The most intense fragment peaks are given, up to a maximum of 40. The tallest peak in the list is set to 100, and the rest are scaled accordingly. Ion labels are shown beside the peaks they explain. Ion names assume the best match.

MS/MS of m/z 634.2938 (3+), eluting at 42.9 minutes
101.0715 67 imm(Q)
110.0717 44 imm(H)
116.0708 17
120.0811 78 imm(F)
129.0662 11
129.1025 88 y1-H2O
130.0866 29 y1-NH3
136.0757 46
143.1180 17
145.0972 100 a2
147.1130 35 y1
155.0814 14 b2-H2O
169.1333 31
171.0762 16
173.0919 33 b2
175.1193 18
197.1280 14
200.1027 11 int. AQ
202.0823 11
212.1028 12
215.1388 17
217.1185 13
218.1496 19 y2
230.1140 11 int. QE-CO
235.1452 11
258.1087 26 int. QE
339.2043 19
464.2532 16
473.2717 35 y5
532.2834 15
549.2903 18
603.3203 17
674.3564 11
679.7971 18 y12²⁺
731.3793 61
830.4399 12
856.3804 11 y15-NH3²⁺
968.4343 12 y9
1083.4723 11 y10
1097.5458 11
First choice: TAQEIFQDNHEDGPTAK
Match confidence: 90%
Formula: C80H121N23O31; Precursor mass error: -0.2 ppm; Share of listed intensity explained: 61%; Protein: X-ray repair cross-complementing protein 5 (XRCC5, P13010); Protein's organism: Homo sapiens; Measured neutral mass: 1899.860 Da; Stretches of unproven order: T1-A2, Q3-I5, F6-Q7, N9-D12, G13-T15

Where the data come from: Species of origin: Homo sapiens. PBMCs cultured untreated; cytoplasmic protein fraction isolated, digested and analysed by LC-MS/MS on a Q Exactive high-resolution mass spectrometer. Sample conditions: material: peripheral blood mononuclear cells; treatment: untreated control; extract: cytoplasmic proteins; method: LC-MS/MS, Q Exactive. Fragmentation was carried out by HCD.